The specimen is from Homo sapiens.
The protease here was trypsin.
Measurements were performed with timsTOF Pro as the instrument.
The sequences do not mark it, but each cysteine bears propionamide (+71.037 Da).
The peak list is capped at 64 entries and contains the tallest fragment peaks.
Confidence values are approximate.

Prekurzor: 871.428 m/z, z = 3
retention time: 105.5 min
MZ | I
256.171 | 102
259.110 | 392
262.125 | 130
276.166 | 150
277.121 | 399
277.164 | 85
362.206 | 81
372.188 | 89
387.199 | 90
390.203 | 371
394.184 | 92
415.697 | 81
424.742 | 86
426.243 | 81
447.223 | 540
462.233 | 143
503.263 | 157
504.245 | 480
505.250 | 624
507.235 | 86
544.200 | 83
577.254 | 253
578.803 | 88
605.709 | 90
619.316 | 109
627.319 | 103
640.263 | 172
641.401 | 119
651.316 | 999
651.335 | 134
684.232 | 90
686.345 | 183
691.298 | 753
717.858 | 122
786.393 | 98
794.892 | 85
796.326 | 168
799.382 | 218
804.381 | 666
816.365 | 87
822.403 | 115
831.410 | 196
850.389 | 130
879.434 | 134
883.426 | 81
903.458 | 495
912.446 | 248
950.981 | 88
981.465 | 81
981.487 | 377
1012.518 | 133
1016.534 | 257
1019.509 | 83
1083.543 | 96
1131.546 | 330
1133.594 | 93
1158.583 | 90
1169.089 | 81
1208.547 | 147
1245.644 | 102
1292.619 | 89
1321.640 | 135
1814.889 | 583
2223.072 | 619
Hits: {"(+42.01)-SFLGGFFGPICEIDIVLNDGETR": 0.99}
Modified residues: acetylation on the N-terminus; Molecular formula: C118H178N28O37S; Calculated monoisotopic mass: 2611.2628 Da; Cleavages seen: 15 of 22; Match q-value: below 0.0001; Protein match: Vacuolar protein sorting-associated protein 26A (VPS26A, O75436); Observed mass: 2611.262 Da; Residues whose order the peaks leave open: S1-F2, P9-I13, G20-E21, T22-R23
Ions assigned: 276.166 -> y2 | 462.233 -> y4 | 577.254 -> y5 | 691.298 -> y6 | 804.381 -> y7 | 903.458 -> y8 | 1016.534 -> y9 | 1131.546 -> y10 | 879.434 -> y15++ | 1814.889 -> y16 | 981.487 -> y17++ | 1083.543 -> y19++ | 2223.072 -> y20 | 277.121 -> b2 | 390.203 -> b3 | 447.223 -> b4 | 504.245 -> b5 | 651.316 -> b6 | 387.199 -> y3-H2O | 394.184 -> y7-NH3++ | 822.403 -> y14-NH3++ | 259.110 -> b2-H2O | 372.188 -> b3-H2O | 362.206 -> a3 | 627.319 -> internal-PICEI